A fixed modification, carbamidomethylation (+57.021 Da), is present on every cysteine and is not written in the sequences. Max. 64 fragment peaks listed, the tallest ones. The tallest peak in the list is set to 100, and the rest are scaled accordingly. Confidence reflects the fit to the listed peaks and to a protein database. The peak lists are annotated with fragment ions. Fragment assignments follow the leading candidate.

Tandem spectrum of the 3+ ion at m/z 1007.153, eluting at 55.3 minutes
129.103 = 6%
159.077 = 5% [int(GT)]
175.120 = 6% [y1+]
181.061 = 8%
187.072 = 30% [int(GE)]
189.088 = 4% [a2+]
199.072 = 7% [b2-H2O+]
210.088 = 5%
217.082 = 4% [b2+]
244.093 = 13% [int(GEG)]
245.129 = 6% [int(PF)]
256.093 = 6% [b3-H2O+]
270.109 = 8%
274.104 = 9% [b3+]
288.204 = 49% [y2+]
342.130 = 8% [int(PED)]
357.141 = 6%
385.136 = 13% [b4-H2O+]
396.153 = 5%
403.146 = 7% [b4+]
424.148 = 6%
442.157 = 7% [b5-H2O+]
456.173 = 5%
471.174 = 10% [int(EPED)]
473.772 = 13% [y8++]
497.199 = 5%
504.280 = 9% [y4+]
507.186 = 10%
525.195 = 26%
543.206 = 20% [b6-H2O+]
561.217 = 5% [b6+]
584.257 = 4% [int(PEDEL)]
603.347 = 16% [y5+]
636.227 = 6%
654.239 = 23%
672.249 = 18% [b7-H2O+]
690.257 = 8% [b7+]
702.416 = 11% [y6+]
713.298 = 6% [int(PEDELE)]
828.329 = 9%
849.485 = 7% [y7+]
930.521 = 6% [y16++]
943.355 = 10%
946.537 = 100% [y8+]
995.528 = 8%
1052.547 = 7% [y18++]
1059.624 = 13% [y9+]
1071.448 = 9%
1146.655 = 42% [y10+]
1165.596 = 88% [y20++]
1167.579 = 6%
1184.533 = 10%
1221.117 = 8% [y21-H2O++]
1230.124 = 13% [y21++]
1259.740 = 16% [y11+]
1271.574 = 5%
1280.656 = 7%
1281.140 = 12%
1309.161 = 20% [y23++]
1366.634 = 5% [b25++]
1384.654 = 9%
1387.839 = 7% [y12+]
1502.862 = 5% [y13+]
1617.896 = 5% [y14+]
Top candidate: ESGEGTEPEDELEDDKISLPFVVTDLR (0.99)
Chemical formula: C129H203N31O52
Calculated mass: 3018.4193 Da
Matched intensity: 76%
From protein: DDB1- and CUL4-associated factor 15 (DCAF15, Q66K64)
Location: 397-423
Neutral mass: 3018.437 Da
Residues whose order the peaks leave open: E1-S2, G5-T6, P8-E9, D10-E11, L12-E13, T24-D25

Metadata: The sample comes from Homo sapiens. Fragmentation was done with HCD.